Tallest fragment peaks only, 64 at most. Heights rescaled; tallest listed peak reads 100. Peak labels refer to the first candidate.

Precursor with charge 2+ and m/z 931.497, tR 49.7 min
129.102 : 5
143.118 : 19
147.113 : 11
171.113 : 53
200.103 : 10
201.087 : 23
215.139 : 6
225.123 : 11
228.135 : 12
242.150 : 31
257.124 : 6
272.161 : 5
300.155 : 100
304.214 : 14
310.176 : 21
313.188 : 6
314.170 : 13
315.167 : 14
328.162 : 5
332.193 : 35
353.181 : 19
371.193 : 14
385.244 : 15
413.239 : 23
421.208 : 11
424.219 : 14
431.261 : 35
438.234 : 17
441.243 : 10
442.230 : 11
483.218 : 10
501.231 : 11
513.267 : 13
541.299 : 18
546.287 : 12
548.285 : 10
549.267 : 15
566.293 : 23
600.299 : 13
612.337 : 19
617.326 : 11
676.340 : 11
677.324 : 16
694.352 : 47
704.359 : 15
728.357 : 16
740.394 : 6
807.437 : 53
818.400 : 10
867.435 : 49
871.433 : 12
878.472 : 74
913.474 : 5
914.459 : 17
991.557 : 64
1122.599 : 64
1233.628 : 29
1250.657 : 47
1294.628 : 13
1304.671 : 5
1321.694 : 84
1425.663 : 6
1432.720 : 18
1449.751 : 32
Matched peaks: 147.113 y1, 310.176 y2, 438.234 y3, 566.293 y4, 694.352 y5, 807.437 y6, 878.472 y7, 991.557 y8, 1122.599 y9, 1250.657 y10, 1321.694 y11, 1449.751 y12, 171.113 b2, 300.155 b3, 413.239 b4, 541.299 b5, 612.337 b6, 740.394 b7, 871.433 b8, 129.102 y1-H2O, 421.208 y3-NH3, 548.285 y4-H2O, 549.267 y4-NH3, 677.324 y5-NH3, 1233.628 y10-NH3, 1304.671 y11-NH3, 1432.720 y12-NH3, 143.118 a2, 272.161 a3, 385.244 a4, 200.103 QA internal, 201.087 AE internal, 242.150 LQ internal, 257.124 QQ internal, 313.188 LQA internal, 314.170 AEL internal, 328.162 QAQ internal, 353.181 ELQ-H2O internal, 371.193 ELQ internal, 441.243 LQAQ internal, 442.230 AELQ internal
Top hit: VAELQAQMLALQQQYK 99%
Modifications: none | Elemental formula: C82H136N22O25S | Calculated mass: 1860.9768 Da | Share of listed intensity explained: 75% | Backbone bonds with an ion: 14 of 15 | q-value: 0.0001 | Observed mass: 1860.979 Da

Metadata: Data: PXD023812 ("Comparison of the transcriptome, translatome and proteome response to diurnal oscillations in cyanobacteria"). The sample under study is from Synechocystis sp. PCC 6803 substr. GT-I. Sample details: strain: PCC 6803 substrain GT-I; material: cells; medium: BG-11; setting: turbidostat photobioreactor, artificial day-night light regime, 7% CO2. Peptides were produced with trypsin as the protease. Fragmentation was carried out by HCD, with Q Exactive HF as the instrument.